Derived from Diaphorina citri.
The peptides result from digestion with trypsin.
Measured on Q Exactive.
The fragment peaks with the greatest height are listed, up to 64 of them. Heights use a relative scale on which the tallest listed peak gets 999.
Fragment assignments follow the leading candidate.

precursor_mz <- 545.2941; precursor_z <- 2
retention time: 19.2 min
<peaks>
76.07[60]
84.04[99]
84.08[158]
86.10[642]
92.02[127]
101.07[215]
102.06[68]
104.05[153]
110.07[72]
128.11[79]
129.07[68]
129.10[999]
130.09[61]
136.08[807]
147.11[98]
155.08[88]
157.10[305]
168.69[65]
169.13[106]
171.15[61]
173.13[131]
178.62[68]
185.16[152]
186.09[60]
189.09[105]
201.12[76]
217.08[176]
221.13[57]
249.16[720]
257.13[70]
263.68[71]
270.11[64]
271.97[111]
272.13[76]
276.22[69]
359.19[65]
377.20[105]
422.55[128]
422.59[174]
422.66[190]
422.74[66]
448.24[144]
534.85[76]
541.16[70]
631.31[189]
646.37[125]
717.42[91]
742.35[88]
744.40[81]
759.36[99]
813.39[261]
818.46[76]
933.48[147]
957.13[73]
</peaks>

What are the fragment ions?
y1+ +K (147.11) | y3+ +TE (377.20) | y4+ +A (448.24) | y6+ +VV (646.37) | y7+ +A (717.42) | y8+ +T (818.46) | y9+ +D (933.48) | b2+ +GV (157.10) | b3+ +D (272.13) | y1-NH3+ (130.09) | y3-H2O+ (359.19) | a2+ (129.10) | imm. E-H2O (84.04) | imm. K-NH3 (84.08) | imm. E (102.06)

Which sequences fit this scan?
1. GVDTAVVATEK (confidence 99%)

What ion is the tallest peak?
That peak, m/z 129.10, is a2+: the first 2 residues (GV), charge 1+, minus CO.

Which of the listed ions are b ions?
b2 and b3.

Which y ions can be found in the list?
y1, y3, y4, y6, y7, y8 and y9.